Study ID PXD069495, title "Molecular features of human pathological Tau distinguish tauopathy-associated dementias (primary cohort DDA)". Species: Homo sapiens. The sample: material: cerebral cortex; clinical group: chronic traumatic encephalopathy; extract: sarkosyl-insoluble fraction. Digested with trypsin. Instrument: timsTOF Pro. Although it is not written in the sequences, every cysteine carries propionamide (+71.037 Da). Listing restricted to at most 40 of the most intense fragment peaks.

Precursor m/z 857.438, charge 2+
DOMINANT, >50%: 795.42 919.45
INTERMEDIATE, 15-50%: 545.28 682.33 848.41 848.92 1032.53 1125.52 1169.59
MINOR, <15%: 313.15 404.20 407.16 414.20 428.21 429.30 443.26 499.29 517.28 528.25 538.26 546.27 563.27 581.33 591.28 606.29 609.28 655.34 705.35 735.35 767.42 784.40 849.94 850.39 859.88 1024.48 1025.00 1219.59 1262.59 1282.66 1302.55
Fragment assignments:
- 609.28: y4+
- 919.45: y7+ +PVN
- 1032.53: y8+ +I
- 1169.59: y9+ +H
- 1282.66: y10+ +L
- 545.28: b5+
- 682.33: b6+ +H
- 795.42: b7+ +I
- 528.25: b5-NH3+
- 1262.59: b11-NH3+
- 517.28: a5+
- 767.42: a7+
- 848.41: precursor-H2O++
- 848.92: precursor-NH3++
Candidate: GPNYLHIPVNCPYR - probable, 90%
Share of listed intensity explained: 64% | Cleavages seen: 5 of 13 | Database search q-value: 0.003 | From protein: Catalase (CAT, P04040) | Position in protein: 367-380 | Precursor neutral mass: 1712.861 Da | Specificity: one end was not made by the enzyme